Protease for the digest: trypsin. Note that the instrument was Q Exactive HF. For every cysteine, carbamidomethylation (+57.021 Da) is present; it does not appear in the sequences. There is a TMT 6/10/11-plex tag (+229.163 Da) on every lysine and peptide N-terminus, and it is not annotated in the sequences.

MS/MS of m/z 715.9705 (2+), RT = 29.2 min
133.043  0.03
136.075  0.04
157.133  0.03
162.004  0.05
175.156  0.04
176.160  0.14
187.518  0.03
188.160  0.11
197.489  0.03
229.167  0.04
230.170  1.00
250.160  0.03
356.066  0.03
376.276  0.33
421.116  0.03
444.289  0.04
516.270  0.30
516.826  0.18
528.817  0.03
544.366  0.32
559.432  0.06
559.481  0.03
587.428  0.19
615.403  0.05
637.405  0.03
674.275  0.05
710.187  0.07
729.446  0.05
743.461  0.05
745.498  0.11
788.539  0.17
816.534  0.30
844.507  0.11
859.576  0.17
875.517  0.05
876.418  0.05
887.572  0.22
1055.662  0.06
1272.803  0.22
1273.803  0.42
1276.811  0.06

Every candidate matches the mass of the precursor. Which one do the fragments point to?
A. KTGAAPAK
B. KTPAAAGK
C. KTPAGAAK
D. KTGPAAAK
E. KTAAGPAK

Choice A (KTGAAPAK).

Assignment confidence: very high, 99%
Interpreted peaks:
| m/z | ion |
|---|---|
| 230.170 | intact tag |
| 376.276 | y1 |
| 544.366 | y3 |
| 816.534 | b4 |
| 887.572 | b5 |
| 587.428 | b1 |
| 788.539 | a4 |
| 859.576 | a5 |
| 844.507 | y7 |
| 745.498 | b3 |
| 1055.662 | b7 |
| 559.432 | a1 |
| 743.461 | y6 |
| 615.403 | y4 |
| 444.289 | b5++ |